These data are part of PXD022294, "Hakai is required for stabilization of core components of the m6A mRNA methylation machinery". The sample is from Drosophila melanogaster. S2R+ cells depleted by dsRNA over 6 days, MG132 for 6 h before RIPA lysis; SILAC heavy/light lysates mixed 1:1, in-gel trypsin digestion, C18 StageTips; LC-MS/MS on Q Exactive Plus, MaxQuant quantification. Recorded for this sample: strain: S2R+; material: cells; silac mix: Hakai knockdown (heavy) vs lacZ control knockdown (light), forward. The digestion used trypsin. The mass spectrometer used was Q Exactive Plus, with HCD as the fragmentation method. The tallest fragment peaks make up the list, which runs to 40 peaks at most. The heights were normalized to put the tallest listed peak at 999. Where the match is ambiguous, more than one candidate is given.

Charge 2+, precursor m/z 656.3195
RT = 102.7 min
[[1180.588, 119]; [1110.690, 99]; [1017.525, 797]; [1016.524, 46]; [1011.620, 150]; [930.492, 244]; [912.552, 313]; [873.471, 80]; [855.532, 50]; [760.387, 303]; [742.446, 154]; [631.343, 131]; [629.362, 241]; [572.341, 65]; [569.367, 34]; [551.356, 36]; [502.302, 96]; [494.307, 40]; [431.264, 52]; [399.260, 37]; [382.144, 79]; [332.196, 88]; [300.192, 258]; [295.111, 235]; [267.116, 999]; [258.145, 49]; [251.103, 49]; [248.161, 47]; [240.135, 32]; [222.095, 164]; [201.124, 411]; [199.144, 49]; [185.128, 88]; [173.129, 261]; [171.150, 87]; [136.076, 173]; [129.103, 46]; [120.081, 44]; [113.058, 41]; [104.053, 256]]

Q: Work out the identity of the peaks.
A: y1 185.128 | y2 332.196 | y3 431.264 | y4 502.302 | y5 631.343 | y6 760.387 | y7 873.471 | y8 930.492 | y9 1017.525 | y10 1180.588 | b2 295.111 | b3 382.144 | a2 267.116 | internal SGL-H2O 240.135 | internal YS 251.103 | internal SGL 258.145 | Imm-M 104.053 | Imm-F 120.081 | Imm-Y 136.076

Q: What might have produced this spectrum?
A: MYSGLEEAVFR[Label:13C(6)15N(4)], secure, 99%